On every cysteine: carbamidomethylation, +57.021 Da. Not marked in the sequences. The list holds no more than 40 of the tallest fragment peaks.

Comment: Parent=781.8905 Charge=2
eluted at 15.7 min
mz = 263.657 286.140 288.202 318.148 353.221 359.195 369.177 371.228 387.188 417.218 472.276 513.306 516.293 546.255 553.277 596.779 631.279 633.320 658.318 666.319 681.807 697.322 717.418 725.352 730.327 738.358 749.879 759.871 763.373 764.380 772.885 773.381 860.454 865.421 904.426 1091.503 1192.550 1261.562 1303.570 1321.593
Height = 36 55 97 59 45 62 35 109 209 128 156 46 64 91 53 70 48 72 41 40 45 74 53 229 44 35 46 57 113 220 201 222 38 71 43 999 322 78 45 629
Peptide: LKETPEMTSEELR
Reliability: 99%
PTMs: none
Theoretical neutral mass: 1561.7658 Da
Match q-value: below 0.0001
Observed mass: 1561.766 Da
Labelled peaks:
288.202 y2
353.221 b3-H2O
359.195 KET internal
371.228 b3
472.276 b4
546.255 y9(2+)
596.779 y10(2+)
633.320 y5
725.352 y12(2+)
772.885 precursor-H2O(2+)
773.381 precursor-NH3(2+)
1091.503 y9
1192.550 y10
1321.593 y11

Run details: Organism of origin: Myxococcus xanthus DK 1622. Experimental condition: strain: DK1622 background; material: cells. The enzyme used for digestion was trypsin. How were the spectra acquired? On Orbitrap Exploris 480, using HCD.